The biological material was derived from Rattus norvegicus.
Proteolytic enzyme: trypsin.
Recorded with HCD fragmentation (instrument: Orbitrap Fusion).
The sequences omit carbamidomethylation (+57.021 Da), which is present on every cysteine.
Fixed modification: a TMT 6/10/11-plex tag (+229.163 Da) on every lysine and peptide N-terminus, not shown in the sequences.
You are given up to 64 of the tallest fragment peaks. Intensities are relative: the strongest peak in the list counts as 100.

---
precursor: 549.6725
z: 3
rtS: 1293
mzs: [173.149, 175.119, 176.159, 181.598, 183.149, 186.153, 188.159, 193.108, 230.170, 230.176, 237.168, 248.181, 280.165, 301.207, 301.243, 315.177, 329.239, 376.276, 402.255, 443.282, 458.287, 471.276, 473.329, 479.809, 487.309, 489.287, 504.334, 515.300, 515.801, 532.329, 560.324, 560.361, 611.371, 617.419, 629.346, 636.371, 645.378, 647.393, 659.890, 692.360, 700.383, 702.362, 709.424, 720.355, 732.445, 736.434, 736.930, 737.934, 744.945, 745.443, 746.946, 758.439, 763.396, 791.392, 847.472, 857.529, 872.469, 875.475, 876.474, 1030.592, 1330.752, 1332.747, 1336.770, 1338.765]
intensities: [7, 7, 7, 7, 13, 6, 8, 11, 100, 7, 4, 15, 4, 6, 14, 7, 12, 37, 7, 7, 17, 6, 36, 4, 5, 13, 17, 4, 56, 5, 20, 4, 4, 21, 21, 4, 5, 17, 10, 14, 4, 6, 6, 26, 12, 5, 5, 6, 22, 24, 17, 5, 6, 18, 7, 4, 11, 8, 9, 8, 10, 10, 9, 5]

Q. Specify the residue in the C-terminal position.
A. Lysine, i.e. K.

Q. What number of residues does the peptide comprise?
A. 8 residues.

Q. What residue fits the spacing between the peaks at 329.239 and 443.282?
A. A difference of 114.043 is observed; it matches asparagine (N), residue mass 114.043.

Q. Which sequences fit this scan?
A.
1. VNKDDIQK (prob. 99%)

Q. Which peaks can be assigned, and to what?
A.
230.170 whole tag
515.801 b5++
376.276 y1
617.419 y3
458.287 b4++
504.334 y2
301.243 a1
329.239 b1
732.445 y4
659.890 y7++
1030.592 b5
443.282 b2
847.472 y5
702.362 internal NKDD
487.309 y2-NH3
636.371 b7++

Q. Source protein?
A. Myosin-10 (Myh10, Q9JLT0), residues 71 to 78; it is shared, with other genes numbering 1.